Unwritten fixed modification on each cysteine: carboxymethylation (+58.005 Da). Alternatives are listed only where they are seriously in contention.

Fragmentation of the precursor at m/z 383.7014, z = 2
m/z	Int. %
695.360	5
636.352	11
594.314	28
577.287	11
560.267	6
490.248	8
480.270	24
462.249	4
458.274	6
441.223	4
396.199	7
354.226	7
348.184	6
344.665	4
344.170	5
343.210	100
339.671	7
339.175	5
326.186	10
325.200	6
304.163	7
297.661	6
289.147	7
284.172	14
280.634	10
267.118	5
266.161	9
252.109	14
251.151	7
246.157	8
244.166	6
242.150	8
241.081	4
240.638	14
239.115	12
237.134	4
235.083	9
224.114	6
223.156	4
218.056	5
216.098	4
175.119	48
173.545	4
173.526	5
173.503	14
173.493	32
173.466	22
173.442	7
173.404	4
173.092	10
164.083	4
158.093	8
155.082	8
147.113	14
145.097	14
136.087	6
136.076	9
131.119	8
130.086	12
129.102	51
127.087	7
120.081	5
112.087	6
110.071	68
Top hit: ATNHPAR
Match confidence: high
Molecular formula: C31H51N13O10
Calculated monoisotopic mass: 765.3882 Da
Bonds covered: 6 of 6
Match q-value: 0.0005
Protein: Rho GTPase-activating protein 31 (ARHGAP31, Q2M1Z3)
Location: 259-265
Species: Homo sapiens
Order taken from the database: none
Assigned peaks: 343.210: y3; 110.071: H immonium; 175.119: y1; 594.314: y5; 480.270: y4; 240.638: y4 2+; 145.097: a2; 252.109: internal NH; 577.287: y5-NH3; 173.092: b2; 326.186: y3-NH3; 155.082: b2-H2O; 158.093: y1-NH3; 246.157: y2; 289.147: y5-NH3 2+; 339.671: y6-NH3 2+; 112.087: R-NH3 immonium; 348.184: y6 2+; 325.200: y3-H2O; 297.661: y5 2+; 224.114: internal NH-CO; 695.360: y6; 339.175: y6-H2O 2+; 216.098: internal TN

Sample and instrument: In terms of species, the sample is from Homo sapiens. Proteins were subjected to digestion with trypsin. The mass spectrometer used for acquisition was Orbitrap Fusion.